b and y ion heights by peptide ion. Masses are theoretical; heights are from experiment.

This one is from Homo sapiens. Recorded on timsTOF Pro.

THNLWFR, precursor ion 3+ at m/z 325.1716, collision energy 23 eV
* 239.114|59.81 (b2)
* 322.187|87.70 (y2)
* 353.157|100.00 (b3)
* 466.241|53.27 (b4)
* 508.267|48.36 (y3)

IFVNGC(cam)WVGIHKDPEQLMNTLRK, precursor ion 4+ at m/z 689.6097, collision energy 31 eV
* 261.160|72.12 (b2)
* 360.228|73.93 (b3)
* 381.718|5.45 (y6++)
* 416.298|69.68 (y3)
* 474.271|24.24 (b4)
* 517.346|50.93 (y4)
* 615.337|12.73 (y10++)
* 631.389|100.00 (y5)
* 672.851|53.32 (y11++)
* 691.323|33.94 (b6)
* 736.898|65.48 (y12++)
* 762.429|23.63 (y6)
* 805.428|67.87 (y13++)
* 875.513|18.18 (y7)
* 876.930|53.32 (b15++)
* 890.480|31.52 (y15++)
* 940.015|34.55 (y16++)
* 1003.572|22.42 (y8)
* 1033.054|59.38 (y17++)
* 1033.492|52.10 (b9)
* 1113.070|54.54 (y18++)
* 1198.602|29.69 (y20++)
* 1229.667|22.42 (y10)
* 1344.694|26.05 (y11)

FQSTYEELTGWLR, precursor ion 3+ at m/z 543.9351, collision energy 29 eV
* 474.282|100.00 (y3)
* 531.304|54.14 (y4)
* 632.352|42.35 (y5)
* 745.436|72.96 (y6)
* 756.320|74.15 (b6)
* 885.362|70.58 (b7)